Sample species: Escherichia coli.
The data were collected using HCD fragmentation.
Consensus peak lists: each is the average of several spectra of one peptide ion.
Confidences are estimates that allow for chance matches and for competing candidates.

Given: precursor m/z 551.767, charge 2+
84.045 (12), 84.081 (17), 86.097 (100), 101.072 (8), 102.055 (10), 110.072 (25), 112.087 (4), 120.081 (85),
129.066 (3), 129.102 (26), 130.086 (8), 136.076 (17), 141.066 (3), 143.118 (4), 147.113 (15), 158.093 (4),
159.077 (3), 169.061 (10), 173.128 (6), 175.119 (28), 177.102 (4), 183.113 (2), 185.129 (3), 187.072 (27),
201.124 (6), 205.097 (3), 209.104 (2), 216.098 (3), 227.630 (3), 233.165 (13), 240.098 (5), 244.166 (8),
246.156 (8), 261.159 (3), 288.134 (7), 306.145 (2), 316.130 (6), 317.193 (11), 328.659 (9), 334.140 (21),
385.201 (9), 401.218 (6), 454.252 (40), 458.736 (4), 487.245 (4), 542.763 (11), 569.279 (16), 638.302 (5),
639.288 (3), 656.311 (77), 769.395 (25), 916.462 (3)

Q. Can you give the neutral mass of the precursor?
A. Using (m/z − 1.00728) × 2, the mass is 1101.519 Da.

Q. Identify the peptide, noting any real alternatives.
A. EGFISDHAAR
Match confidence: 99%

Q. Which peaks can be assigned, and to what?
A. immonium L/I (86.097) | immonium F (120.081) | y6 (656.311) | y4 (454.252) | y1 (175.119) | b2 (187.072) | immonium H (110.072) | y7 (769.395) | b3 (334.140) | y5 (569.279) | internal FI-CO (233.165) | immonium E-H2O (84.045) | precursor-H2O++ (542.763) | y3 (317.193) | b2-H2O (169.061) | a1 (102.055) | y7++ (385.201) | y6++ (328.659) | y2 (246.156) | b3-H2O (316.130) | internal IS (201.124) | internal IS-CO (173.128) | y6-H2O (638.302) | y8++ (458.736) | y9++ (487.245) | internal GF-CO (177.102) | y1-NH3 (158.093) | immonium R-NH3 (112.087) | y8 (916.462) | a2 (159.077) | y6-NH3 (639.288) | internal GF (205.097) | internal FI (261.159) | a3 (306.145) | internal IS-H2O (183.113) | internal HA (209.104)

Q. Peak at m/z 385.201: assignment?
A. At m/z 385.201: y7++, corresponding to the last 7 residues (ISDHAAR), charge 2+.

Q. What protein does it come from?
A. Deferrochelatase (efeB, P31545), residues 211 to 220.

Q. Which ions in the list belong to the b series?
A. b2 and b3.